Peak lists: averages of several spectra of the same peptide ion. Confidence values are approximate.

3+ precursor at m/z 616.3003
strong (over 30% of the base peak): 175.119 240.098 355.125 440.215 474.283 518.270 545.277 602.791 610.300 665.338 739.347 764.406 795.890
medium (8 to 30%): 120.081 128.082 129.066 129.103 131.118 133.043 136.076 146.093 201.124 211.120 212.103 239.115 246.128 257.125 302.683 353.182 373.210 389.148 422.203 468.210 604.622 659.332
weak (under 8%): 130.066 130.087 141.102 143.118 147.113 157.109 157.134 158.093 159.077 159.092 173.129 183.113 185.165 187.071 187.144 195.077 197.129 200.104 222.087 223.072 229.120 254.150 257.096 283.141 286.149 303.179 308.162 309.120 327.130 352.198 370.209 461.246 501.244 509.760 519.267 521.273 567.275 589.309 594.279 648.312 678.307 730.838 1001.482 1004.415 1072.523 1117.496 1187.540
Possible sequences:
1. QQLC[Carbamidomethyl]LDAGTDRDWLR [high]
PTMs: carbamidomethylation on C4
Molecular formula: C77H123N25O26S
Calculated monoisotopic mass: 1845.8792 Da
Explained intensity: 49%
Backbone bonds with an ion: 10 of 14
Protein match: Penicillin-insensitive murein endopeptidase (mepA, P0C0T5)
Position in protein: 184-198
Residues the ladder does not order: G8-D10, W13-L14
Peaks accounted for:
int(AG): 129.07
Imm-C(cam): 133.04
y1-H2O: 157.11
y1-NH3: 158.09
int(GT): 159.08
Imm-W: 159.09
y1: 175.12
int(DA): 187.07
int(LD-CO): 201.12
int(LD): 229.12
b2-H2O: 239.12
b2-NH3: 240.10
b2: 257.13
b3-H2O: 352.20
b3-NH3: 353.18
b3: 370.21
y5^2: 373.21
int(C[Carbamidomethyl]LD): 389.15
y3: 474.28
y8-NH3^2: 501.24
y8^2: 509.76
y9^2: 545.28
y4: 589.31
y10-NH3^2: 594.28
y10^2: 602.79
prec-H2O^3: 610.30
y11^2: 659.33
b12-H2O^2: 678.31
y12-NH3^2: 730.84
y12^2: 739.35
y13^2: 795.89
y8-NH3: 1001.48
y9-NH3: 1072.52
y10-NH3: 1187.54

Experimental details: This one is from Escherichia coli. Ion dissociation was performed by HCD.